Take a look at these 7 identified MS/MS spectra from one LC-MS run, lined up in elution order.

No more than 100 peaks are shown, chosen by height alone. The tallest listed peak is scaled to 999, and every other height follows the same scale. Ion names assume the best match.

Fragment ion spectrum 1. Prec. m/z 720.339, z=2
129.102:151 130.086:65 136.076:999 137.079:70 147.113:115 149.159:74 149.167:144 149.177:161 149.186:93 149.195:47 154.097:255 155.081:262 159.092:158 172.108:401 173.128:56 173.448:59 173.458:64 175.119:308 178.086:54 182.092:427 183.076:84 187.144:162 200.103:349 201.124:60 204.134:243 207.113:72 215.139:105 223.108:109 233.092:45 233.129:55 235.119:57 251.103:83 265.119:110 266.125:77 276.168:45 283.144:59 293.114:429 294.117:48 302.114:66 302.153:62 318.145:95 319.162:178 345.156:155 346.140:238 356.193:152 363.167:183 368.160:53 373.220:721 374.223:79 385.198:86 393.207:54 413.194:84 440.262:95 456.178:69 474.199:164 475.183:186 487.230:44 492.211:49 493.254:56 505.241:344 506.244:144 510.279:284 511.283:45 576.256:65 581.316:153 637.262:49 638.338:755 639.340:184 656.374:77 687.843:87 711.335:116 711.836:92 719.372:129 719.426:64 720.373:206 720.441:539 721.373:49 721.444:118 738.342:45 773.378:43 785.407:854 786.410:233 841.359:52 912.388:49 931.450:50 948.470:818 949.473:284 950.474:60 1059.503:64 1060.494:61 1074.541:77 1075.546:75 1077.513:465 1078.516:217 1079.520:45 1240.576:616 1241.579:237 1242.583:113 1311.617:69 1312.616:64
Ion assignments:
175.119	y(1) +R
276.168	y(2) +T
373.220	y(3) +P
510.279	y(4) +H
581.316	y(5) +A
638.338	y(6) +G
785.407	y(7) +F
393.207	y(7)++
948.470	y(8) +Y
1077.513	y(9) +E
1240.576	y(10) +Y
1311.617	y(11) +A
200.103	b(2) +QA
363.167	b(3) +Y
492.211	b(4) +E
356.193	y(3)-NH3
493.254	y(4)-NH3
931.450	y(8)-NH3
1059.503	y(9)-H2O
182.092	b(2)-H2O
183.076	b(2)-NH3
345.156	b(3)-H2O
346.140	b(3)-NH3
474.199	b(4)-H2O
475.183	b(4)-NH3
637.262	b(5)-H2O
841.359	b(7)-H2O
912.388	b(8)-H2O
172.108	a(2)
711.335	prec-H2O++
235.119	int(HP)
265.119	int(YE-CO)
266.125	int(GAH)
293.114	int(YE)
368.160	int(YFG)
413.194	int(FGAH)
456.178	int(YEY)
136.076	Y immonium
137.079	Y immonium M+1
294.117	int(YE) M+1
374.223	y(3) M+1
511.283	y(4) M+1
639.340	y(6) M+1
711.836	prec-H2O++ M+1
786.410	y(7) M+1
949.473	y(8) M+1
950.474	y(8) M+2
1078.516	y(9) M+1
1079.520	y(9) M+2
1241.579	y(10) M+1
1242.583	y(10) M+2
1312.616	y(11) M+1
Putative peptide: QAYEYFGAHPTR
Reliability: 99%
Close rivals: none close
Calculated mass: 1438.6630 Da
Protein's organism: Fusobacterium nucleatum
Precursor neutral mass: 1438.663 Da

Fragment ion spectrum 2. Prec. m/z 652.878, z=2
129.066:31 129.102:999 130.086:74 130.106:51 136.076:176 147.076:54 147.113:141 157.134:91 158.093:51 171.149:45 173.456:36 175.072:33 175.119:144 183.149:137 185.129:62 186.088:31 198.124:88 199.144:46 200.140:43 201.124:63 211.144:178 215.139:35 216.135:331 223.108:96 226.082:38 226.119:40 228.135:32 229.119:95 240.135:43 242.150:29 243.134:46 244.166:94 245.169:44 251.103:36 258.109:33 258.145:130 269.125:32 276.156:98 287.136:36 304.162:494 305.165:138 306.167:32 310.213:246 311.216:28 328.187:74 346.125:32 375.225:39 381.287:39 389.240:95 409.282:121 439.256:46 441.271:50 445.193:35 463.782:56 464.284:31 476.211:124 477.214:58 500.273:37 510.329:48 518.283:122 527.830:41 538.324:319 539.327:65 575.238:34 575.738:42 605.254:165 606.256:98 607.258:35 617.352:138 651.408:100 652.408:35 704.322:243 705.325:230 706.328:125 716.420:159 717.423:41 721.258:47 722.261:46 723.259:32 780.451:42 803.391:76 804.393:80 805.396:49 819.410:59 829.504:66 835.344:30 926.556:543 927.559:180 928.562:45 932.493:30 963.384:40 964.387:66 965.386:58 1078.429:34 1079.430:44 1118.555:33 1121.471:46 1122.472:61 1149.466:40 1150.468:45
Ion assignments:
147.113	y(1) +K
276.156	y(2) +E
389.240	y(3) +I
518.283	y(4) +E
617.352	y(5) +V
716.420	y(6) +V
829.504	y(7) +I
926.556	y(8) +P
463.782	y(8)++
527.830	y(9)++ +K
251.103	b(2) +YS
129.102	y(1)-H2O
130.086	y(1)-NH3
258.145	y(2)-H2O
500.273	y(4)-H2O
223.108	a(2)
310.213	int(PIV)
328.187	int(VVE)
409.282	int(PIVV)
441.271	int(IVVE)
538.324	int(PIVVE)
651.408	int(PIVVEI)
136.076	Y immonium
130.106	y(1)-H2O M+1
311.216	int(PIV) M+1
464.284	y(8)++ M+1
539.327	int(PIVVE) M+1
652.408	int(PIVVEI) M+1
717.423	y(6) M+1
927.559	y(8) M+1
928.562	y(8) M+2
Putative peptide: YSKPIVVEIEK
Reliability: 99%
Close rivals: none close
Calculated mass: 1303.7388 Da
Protein's organism: Fusobacterium nucleatum
Precursor neutral mass: 1303.741 Da

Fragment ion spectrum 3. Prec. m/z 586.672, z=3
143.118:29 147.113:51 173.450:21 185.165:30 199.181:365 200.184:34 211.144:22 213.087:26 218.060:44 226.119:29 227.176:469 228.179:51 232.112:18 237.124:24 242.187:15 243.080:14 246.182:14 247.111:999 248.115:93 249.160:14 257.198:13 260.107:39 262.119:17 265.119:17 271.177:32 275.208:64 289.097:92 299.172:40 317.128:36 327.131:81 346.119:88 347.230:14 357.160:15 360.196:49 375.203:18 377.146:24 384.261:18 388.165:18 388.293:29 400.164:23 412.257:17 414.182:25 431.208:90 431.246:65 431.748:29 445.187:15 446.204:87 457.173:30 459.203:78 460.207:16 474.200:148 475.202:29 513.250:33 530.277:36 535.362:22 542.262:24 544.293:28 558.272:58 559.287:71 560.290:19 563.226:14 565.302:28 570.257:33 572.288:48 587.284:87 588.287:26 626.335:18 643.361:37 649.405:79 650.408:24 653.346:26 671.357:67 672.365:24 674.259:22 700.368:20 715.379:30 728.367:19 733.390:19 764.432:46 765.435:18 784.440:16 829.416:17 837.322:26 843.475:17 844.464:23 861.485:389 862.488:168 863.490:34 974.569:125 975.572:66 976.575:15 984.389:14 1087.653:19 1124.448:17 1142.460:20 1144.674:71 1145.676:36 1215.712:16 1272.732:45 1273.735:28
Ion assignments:
147.113	y(1) +K
275.208	y(2) +K
388.293	y(3) +I
535.362	y(4) +F
649.405	y(5) +N
764.432	y(6) +D
861.485	y(7) +P
431.246	y(7)++
974.569	y(8) +L
1087.653	y(9) +I
1144.674	y(10) +G
1215.712	y(11) +A
1272.732	y(12) +G
227.176	b(2) +IL
671.357	b(7)
784.440	b(8) +I
257.198	y(2)-H2O
843.475	y(7)-H2O
844.464	y(7)-NH3
653.346	b(7)-H2O
199.181	a(2)
643.361	a(7)
289.097	int(C(+57.02)GA)
299.172	int(GAGI)
317.128	int(VC(+57.02)G)
327.131	int(PDN)
346.119	int(C(+57.02)GAG)
375.203	int(NFI)
377.146	int(DNF)
388.165	int(VC(+57.02)GA)
474.200	int(PDNF)
587.284	int(PDNFI)
715.379	int(PDNFIK)
200.184	a(2) M+1
228.179	b(2) M+1
431.748	y(7)++ M+1
475.202	int(PDNF) M+1
588.287	int(PDNFI) M+1
650.408	y(5) M+1
672.365	b(7) M+1
765.435	y(6) M+1
862.488	y(7) M+1
863.490	y(7) M+2
975.572	y(8) M+1
976.575	y(8) M+2
1145.676	y(10) M+1
1273.735	y(12) M+1
Putative peptide: ILVC(+57.02)GAGILPDNFIKK
Reliability: 99%
Close rivals: none close
Calculated mass: 1756.9910 Da
Protein's organism: Fusobacterium nucleatum
Precursor neutral mass: 1756.994 Da

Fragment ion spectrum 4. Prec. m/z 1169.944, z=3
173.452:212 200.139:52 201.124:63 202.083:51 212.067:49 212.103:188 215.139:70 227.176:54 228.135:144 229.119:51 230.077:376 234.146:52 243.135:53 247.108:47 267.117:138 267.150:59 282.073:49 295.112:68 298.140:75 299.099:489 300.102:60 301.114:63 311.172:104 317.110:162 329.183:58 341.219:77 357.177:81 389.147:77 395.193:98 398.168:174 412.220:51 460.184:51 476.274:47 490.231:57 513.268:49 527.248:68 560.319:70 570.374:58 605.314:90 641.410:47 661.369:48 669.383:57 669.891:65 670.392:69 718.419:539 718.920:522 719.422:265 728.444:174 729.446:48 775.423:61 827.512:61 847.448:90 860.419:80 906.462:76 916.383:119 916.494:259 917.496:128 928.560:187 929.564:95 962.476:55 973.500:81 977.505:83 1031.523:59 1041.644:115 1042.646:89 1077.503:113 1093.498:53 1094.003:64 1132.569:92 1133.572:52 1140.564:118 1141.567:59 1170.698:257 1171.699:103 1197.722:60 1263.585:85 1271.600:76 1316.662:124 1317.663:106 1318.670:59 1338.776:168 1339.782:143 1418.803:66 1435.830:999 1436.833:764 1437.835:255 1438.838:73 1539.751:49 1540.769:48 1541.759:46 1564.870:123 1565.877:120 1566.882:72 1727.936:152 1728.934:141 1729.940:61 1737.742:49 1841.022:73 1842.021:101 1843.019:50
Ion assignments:
570.374	y(5)
641.410	y(6) +A
728.444	y(7) +S
827.512	y(8) +V
928.560	y(9) +T
1041.644	y(10) +I
1338.776	y(13) +PAE
669.891	y(13)++
1435.830	y(14) +P
718.419	y(14)++
1564.870	y(15) +E
1727.936	y(16) +Y
1841.022	y(17) +L
230.077	b(2) +ND
317.110	b(3) +S
1418.803	y(14)-NH3
212.067	b(2)-H2O
299.099	b(3)-H2O
398.168	b(4)-H2O
202.083	a(2)
200.139	int(LN-CO)
201.124	int(VT)
215.139	int(LT)
227.176	int(IL)
228.135	int(LN)
243.135	int(EI)
298.140	int(PAE)
311.172	int(TLN-H2O)
329.183	int(TLN)
341.219	int(LNI)
395.193	int(EPPA)
300.102	b(3)-H2O M+1
670.392	y(13)++ M+1
718.920	y(14)++ M+1
719.422	y(14)++ M+2
729.446	y(7) M+1
929.564	y(9) M+1
1042.646	y(10) M+1
1339.782	y(13) M+1
1436.833	y(14) M+1
1437.835	y(14) M+2
1438.838	y(14) M+3
1565.877	y(15) M+1
1566.882	y(15) M+2
1728.934	y(16) M+1
1729.940	y(16) M+2
1842.021	y(17) M+1
1843.019	y(17) M+2
Putative peptide: NDSVTSSTYGLTTLNILYEPPAEITVSAGIRPK
Reliability: 90%
Close rivals: none close
Calculated mass: 3506.8144 Da
Protein's organism: Fusobacterium nucleatum
Precursor neutral mass: 3506.810 Da

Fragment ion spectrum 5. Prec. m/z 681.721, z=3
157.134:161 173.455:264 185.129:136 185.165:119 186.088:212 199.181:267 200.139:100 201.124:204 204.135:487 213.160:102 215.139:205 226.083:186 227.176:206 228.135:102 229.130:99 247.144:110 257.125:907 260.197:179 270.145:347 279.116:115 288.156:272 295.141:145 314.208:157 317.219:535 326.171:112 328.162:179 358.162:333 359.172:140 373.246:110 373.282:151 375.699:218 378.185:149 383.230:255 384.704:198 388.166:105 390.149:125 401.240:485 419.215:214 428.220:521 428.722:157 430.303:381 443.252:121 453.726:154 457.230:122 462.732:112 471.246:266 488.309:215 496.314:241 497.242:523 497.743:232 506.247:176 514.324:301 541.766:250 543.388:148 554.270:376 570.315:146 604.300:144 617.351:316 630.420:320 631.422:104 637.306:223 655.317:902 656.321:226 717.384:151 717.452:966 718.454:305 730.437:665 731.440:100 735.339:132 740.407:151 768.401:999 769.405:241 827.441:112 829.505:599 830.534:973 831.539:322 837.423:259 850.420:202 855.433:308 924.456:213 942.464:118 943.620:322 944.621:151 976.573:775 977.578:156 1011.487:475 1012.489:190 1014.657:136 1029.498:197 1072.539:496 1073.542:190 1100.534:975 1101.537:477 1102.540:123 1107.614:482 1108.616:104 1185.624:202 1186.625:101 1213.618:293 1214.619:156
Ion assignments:
204.135	y(2) +GK
317.219	y(3) +L
430.303	y(4) +L
543.388	y(5) +I
630.420	y(6) +S
717.452	y(7) +S
830.534	y(8) +I
943.620	y(9) +I
1014.657	y(10) +A
554.270	b(5)
655.317	b(6) +T
328.162	b(6)++
768.401	b(7) +L
384.704	b(7)++
855.433	b(8) +S
428.220	b(8)++
942.464	b(9) +S
1029.498	b(10) +S
1100.534	b(11) +A
1213.618	b(12) +I
637.306	b(6)-H2O
375.699	b(7)-H2O++
837.423	b(8)-H2O
419.215	b(8)-H2O++
924.456	b(9)-H2O
462.732	b(9)-H2O++
1011.487	b(10)-H2O
506.247	b(10)-H2O++
541.766	b(11)-H2O++
740.407	a(7)
827.441	a(8)
1072.539	a(11)
1185.624	a(12)
157.134	int(AI-CO)
185.129	int(AI)
186.088	int(NA)
199.181	int(II-CO)
201.124	int(LS)
215.139	int(TL)
227.176	int(II)
270.145	int(LSS-H2O)
288.156	int(LSS)
314.208	int(IIS)
401.240	int(IISS)
428.722	b(8)++ M+1
631.422	y(6) M+1
656.321	b(6) M+1
718.454	y(7) M+1
769.405	b(7) M+1
831.539	y(8) M+1
944.621	y(9) M+1
1012.489	b(10)-H2O M+1
1073.542	a(11) M+1
1101.537	b(11) M+1
1102.540	b(11) M+2
1186.625	a(12) M+1
1214.619	b(12) M+1
Putative peptide: RPNADTLSSSAIISSILLGK
Reliability: 99%
Close rivals: none close
Calculated mass: 2042.1372 Da
Protein's organism: Fusobacterium nucleatum
Precursor neutral mass: 2042.141 Da
Likely interfering peptide: AGQMFVLEDLIK (2+, m/z 682.37): b(3) 257.125, y(2) 260.197, y(3) 373.282, b(4) 388.166, y(4) 488.309, y(5) 617.351, y(6) 730.437, y(7) 829.505, y(8) 976.573, y(9) 1107.614

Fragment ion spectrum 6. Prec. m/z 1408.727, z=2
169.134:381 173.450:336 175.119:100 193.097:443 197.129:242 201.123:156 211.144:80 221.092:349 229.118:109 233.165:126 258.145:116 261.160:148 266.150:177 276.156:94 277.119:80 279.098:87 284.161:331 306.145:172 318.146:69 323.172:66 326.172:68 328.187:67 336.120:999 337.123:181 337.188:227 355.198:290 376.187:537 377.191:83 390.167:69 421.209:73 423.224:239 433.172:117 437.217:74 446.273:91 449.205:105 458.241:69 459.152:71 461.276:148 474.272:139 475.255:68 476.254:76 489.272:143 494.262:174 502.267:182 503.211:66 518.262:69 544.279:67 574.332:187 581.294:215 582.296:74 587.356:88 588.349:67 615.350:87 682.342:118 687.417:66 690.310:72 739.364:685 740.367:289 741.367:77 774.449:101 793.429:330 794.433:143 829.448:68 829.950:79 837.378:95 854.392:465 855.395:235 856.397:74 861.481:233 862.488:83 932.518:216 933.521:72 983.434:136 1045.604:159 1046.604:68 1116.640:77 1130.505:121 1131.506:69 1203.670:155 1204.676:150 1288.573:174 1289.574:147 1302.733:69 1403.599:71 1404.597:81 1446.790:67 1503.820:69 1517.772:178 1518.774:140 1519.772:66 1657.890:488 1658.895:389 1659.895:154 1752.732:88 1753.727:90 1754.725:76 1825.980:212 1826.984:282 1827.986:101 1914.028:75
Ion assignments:
175.119	y(1) +R
446.273	y(4) +SLA
574.332	y(6) +GA
687.417	y(7) +L
774.449	y(8) +S
861.481	y(9) +S
932.518	y(10) +A
1045.604	y(11) +L
1116.640	y(12) +A
1203.670	y(13) +S
1302.733	y(14) +V
1446.790	y(16) +GS
1503.820	y(17) +G
1657.890	y(19) +PG
829.448	y(19)++
1825.980	y(21) +PA
261.160	b(2) +FL
376.187	b(3) +D
489.272	b(4) +I
233.165	a(2)
461.276	a(4)
258.145	int(VSA)
266.150	int(PAP)
323.172	int(PAPG)
328.187	int(DIV)
437.217	int(PAPGGG)
377.191	b(3) M+1
829.950	y(19)++ M+1
862.488	y(9) M+1
933.521	y(10) M+1
1046.604	y(11) M+1
1204.676	y(13) M+1
1658.895	y(19) M+1
1659.895	y(19) M+2
1826.984	y(21) M+1
1827.986	y(21) M+2
Putative peptide: FLDIVDSNSPAPGGGSVSALASSLGASLAR
Reliability: 99%
Close rivals: none close
Calculated mass: 2815.4352 Da
Protein's organism: Fusobacterium nucleatum
Precursor neutral mass: 2815.439 Da

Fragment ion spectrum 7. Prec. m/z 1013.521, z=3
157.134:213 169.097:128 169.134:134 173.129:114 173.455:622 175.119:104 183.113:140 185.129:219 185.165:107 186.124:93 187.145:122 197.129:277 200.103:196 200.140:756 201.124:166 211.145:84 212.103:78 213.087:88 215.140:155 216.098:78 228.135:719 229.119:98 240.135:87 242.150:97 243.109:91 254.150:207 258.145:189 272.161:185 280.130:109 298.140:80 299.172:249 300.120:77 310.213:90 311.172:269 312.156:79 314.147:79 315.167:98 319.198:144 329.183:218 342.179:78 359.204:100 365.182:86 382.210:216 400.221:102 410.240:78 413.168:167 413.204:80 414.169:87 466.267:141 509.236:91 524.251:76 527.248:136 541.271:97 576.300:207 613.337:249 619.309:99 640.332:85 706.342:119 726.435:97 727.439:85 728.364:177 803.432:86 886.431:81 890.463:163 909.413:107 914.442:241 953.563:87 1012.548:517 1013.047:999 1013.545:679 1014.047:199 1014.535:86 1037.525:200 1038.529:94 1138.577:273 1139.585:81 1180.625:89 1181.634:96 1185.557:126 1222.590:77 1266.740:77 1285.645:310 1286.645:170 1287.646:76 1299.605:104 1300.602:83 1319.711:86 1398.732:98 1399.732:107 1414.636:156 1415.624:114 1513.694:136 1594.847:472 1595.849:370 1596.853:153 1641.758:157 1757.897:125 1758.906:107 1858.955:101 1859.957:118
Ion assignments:
576.300	y(5)
803.432	y(7) +NL
890.463	y(8) +S
1037.525	y(9) +F
1138.577	y(10) +T
1285.645	y(11) +F
1398.732	y(12) +I
1594.847	y(14) +PV
1757.897	y(15) +Y
1858.955	y(16) +T
228.135	b(2) +NI
299.172	b(3) +A
541.271	b(5) +QN
258.145	y(2)-H2O
524.251	b(5)-NH3
200.140	a(2)
300.120	int(PDS)
310.213	int(PVI)
311.172	int(NLT-H2O)
314.147	int(AQN)
315.167	int(SIN)
329.183	int(NLT)
413.204	int(PDSI)
527.248	int(PDSIN)
640.332	int(PDSINL)
1038.529	y(9) M+1
1139.585	y(10) M+1
1286.645	y(11) M+1
1287.646	y(11) M+2
1399.732	y(12) M+1
1595.849	y(14) M+1
1596.853	y(14) M+2
1758.906	y(15) M+1
1859.957	y(16) M+1
Putative peptide: NIAQNPDSINLTYPVIFTFSNLGKDEK
Reliability: 99%
Close rivals: none close
Calculated mass: 3037.5397 Da
Protein's organism: Fusobacterium nucleatum
Precursor neutral mass: 3037.541 Da

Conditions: Species of origin: Fusobacterium nucleatum subsp. nucleatum ATCC 23726. Recorded for this sample: strain: ATCC 23726; material: cells; genome: NZ_CP028109.1. Cleavage enzyme: trypsin. Fragmentation was carried out by HCD, with Orbitrap Fusion as the instrument.